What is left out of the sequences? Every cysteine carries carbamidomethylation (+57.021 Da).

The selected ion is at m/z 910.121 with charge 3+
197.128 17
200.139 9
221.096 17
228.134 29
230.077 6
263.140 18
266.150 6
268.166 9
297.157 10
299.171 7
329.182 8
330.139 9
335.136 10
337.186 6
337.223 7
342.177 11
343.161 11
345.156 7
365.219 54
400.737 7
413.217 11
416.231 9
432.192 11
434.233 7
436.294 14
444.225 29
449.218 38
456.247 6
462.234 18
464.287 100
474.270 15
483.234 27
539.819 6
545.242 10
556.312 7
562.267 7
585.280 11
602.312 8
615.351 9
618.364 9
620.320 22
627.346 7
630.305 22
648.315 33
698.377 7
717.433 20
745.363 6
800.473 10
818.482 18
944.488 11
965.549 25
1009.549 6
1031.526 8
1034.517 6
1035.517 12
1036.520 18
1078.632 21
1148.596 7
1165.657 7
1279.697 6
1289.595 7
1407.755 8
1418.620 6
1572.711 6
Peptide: VPPAVPGVTFLSGGQSEEEATINLNAM (prob. 0.99)
Modified residues: none | Elemental formula: C119H190N30O41S | Calculated monoisotopic mass: 2727.3425 Da | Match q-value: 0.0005 | Precursor neutral mass: 2727.341 Da | Peptide ends: one end was not made by the enzyme | Order not fixed by the main ion series: V1-P2, P3-A4, P6-G7, S16-I22, N23-L24, A26-M27
What each peak is: 221.096 -> y2 +AM | 335.136 -> y3 +N | 562.267 -> y5 +NL | 197.128 -> b2 +VP | 365.219 -> b4 +PA | 464.287 -> b5 +V | 618.364 -> b7 +PG | 717.433 -> b8 +V | 818.482 -> b9 +T | 965.549 -> b10 +F | 1078.632 -> b11 +L | 1165.657 -> b12 +S | 1279.697 -> b14 +GG | 1407.755 -> b15 +Q | 545.242 -> y5-NH3 | 800.473 -> b9-H2O | 337.223 -> a4 | 436.294 -> a5 | 266.150 -> internal PPA | 268.166 -> internal PAV | 299.171 -> internal LNA | 329.182 -> internal TIN | 330.139 -> internal SGGQ | 342.177 -> internal NLN | 413.217 -> internal NLNA | 615.351 -> internal PGVTFL

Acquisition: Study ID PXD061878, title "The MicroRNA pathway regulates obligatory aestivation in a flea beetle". The analysed material came from Psylliodes chrysocephalus. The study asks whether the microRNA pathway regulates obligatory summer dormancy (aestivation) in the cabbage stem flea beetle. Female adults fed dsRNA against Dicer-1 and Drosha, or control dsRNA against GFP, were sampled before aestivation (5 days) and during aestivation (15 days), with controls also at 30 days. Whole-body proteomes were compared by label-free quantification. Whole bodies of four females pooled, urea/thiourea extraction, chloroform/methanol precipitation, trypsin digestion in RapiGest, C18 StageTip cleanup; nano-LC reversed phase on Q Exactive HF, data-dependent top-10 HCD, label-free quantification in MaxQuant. Recorded for this sample: material: whole body, adult females (pool of 4). The digestion used trypsin. Fragmented by HCD.